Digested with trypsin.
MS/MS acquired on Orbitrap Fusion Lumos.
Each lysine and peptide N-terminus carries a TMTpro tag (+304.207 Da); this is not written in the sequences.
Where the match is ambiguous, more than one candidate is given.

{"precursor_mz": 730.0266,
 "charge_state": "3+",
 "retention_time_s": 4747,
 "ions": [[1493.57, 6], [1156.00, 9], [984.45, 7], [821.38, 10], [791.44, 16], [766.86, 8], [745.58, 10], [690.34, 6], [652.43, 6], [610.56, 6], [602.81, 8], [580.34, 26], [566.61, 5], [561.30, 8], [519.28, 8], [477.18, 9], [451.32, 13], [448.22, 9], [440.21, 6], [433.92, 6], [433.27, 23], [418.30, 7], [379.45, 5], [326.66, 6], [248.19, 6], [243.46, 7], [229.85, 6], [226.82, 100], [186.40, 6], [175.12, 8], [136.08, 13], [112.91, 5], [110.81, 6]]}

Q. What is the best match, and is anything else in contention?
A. QFPNIDNAYMELGTN[Deamidated]R [90%]

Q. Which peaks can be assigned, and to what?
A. Imm-Y at 136.08, y1 at 175.12, b1 at 433.27, PNID internal at 440.21, y4 at 448.22, y5 at 561.30, b2 at 580.34, y6 at 690.34, b4 at 791.44, y7 at 821.38, y8 at 984.45

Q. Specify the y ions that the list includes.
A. y1, y4, y5, y6, y7 and y8.

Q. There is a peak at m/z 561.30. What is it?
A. Ion y5 is the peak at m/z 561.30: the last 5 residues (LGTNR), charge 1+.